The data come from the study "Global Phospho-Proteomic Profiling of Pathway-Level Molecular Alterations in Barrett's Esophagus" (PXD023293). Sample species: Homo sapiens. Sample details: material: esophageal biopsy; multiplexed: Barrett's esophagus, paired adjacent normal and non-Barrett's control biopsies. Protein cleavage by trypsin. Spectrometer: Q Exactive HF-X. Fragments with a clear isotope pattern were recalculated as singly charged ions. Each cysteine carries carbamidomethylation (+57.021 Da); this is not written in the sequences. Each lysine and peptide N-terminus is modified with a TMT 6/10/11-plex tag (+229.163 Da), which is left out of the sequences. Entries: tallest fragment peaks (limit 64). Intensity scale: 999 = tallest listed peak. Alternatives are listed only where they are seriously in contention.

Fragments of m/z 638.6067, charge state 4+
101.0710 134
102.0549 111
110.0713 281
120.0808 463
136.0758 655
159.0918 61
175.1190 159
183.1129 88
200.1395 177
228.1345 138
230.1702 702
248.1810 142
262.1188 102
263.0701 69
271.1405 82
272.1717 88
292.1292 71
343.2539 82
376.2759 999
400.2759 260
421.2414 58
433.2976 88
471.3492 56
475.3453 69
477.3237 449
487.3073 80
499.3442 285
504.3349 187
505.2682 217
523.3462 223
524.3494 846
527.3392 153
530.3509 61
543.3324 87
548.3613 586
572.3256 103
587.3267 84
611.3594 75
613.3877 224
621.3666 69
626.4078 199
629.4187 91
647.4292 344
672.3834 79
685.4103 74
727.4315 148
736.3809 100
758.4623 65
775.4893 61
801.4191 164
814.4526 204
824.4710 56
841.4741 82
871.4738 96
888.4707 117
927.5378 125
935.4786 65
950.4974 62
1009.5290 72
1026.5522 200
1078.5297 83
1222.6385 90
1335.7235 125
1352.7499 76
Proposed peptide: LGVNNNQGVNIFNYQVATK
Probability correct: 99%
Bonds covered: 13 of 18
Source protein: Rabankyrin-5 (ANKFY1, Q9P2R3)
Organism: Homo sapiens
Order taken from the database: Q7-G8, V9-I11, F12-Y14
Peak labels:
101.0710 134 immonium Q
102.0549 111 unassigned
110.0713 281 unassigned
120.0808 463 immonium F
136.0758 655 immonium Y
159.0918 61 unassigned
175.1190 159 unassigned
183.1129 88 unassigned
200.1395 177 NI-CO internal
228.1345 138 NI internal
230.1702 702 tag ion
248.1810 142 unassigned
262.1188 102 FN internal
263.0701 69 unassigned
271.1405 82 GVN internal
272.1717 88 unassigned
292.1292 71 YQ internal
343.2539 82 b1
376.2759 999 y1
400.2759 260 b2
421.2414 58 unassigned
433.2976 88 unassigned
471.3492 56 a3
475.3453 69 unassigned
477.3237 449 y2
487.3073 80 unassigned
499.3442 285 b3
504.3349 187 unassigned
505.2682 217 unassigned
523.3462 223 unassigned
524.3494 846 unassigned
527.3392 153 unassigned
530.3509 61 y3-H2O
543.3324 87 unassigned
548.3613 586 y3
572.3256 103 unassigned
587.3267 84 unassigned
611.3594 75 unassigned
613.3877 224 b4
621.3666 69 unassigned
626.4078 199 unassigned
629.4187 91 y4-H2O
647.4292 344 y4
672.3834 79 unassigned
685.4103 74 unassigned
727.4315 148 b5
736.3809 100 unassigned
758.4623 65 y5-NH3
775.4893 61 y5
801.4191 164 unassigned
814.4526 204 unassigned
824.4710 56 unassigned
841.4741 82 b6
871.4738 96 unassigned
888.4707 117 unassigned
927.5378 125 unassigned
935.4786 65 unassigned
950.4974 62 unassigned
1009.5290 72 b8-NH3
1026.5522 200 b8
1078.5297 83 unassigned
1222.6385 90 b10-NH3
1335.7235 125 b11-NH3
1352.7499 76 b11